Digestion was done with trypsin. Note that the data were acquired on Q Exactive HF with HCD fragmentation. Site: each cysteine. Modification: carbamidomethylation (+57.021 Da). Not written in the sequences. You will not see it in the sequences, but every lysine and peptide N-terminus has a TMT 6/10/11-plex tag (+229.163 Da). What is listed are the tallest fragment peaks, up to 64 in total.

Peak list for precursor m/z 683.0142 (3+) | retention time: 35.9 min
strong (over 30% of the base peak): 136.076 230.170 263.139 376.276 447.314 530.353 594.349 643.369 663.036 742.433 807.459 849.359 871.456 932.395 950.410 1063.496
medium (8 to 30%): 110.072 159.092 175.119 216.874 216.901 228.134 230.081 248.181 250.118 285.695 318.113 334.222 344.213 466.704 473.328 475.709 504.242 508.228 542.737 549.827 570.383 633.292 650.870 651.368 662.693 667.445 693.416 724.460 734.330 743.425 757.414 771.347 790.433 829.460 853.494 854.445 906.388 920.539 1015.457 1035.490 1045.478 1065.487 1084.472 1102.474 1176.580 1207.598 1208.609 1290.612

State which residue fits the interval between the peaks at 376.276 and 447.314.
Difference 71.038, in line with alanine (A) (residue mass 71.037).

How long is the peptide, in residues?
A total of 13 residues.

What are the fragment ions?
y1 (376.276), y2 (447.314), y3 (594.349), y4 (757.414), y5 (871.456), b1 (344.213), b2 (504.242), b3 (633.292), b4 (734.330), b5 (849.359), b6 (950.410), b7 (1063.496), b8 (1176.580), b9 (1290.612), y3-CH4SO (530.353), y4-CH4SO (693.416), y5-CH4SO (807.459), y6-CH4SO (920.539), b6-H2O (932.395), b7-H2O (1045.478), int(IN) (228.134), immonium Y (136.076), tag ion (230.170)

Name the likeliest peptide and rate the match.
NCETDTLINYM[Oxidation]AK (very strong)

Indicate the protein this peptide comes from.
SEC24 homolog C, COPII coat complex component (Sec24c, A0A0G2K626), residues 865 to 877.

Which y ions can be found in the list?
y1, y2, y3, y4 and y5.